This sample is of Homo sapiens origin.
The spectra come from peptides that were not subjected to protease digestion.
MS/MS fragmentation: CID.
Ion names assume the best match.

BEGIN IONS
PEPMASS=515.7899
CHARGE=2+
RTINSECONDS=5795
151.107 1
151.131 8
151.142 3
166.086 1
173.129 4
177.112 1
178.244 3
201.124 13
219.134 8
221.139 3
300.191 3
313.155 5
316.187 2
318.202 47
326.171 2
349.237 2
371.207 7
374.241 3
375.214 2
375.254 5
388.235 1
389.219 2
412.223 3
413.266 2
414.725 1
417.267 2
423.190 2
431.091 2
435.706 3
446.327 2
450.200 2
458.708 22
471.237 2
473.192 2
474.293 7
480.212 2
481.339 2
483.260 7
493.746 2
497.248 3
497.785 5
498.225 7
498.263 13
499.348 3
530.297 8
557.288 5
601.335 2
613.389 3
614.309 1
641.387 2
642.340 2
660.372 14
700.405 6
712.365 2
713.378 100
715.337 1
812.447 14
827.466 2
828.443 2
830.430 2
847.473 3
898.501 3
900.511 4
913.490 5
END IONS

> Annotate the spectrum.
201.124 -> y2-H2O, 219.134 -> y2, 300.191 -> y3-H2O, 318.202 -> y3, 371.207 -> b3, 417.267 -> y4, 474.293 -> y5, 557.288 -> b4, 614.309 -> b5, 660.372 -> y6, 713.378 -> b6, 812.447 -> b7, 828.443 -> y7-H2O, 913.490 -> b8

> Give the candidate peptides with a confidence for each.
ALWWGVVTV, 99%

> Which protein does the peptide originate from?
Potassium voltage-gated channel subfamily KQT member 1 (KCNQ1, P51787), residues 302 to 310.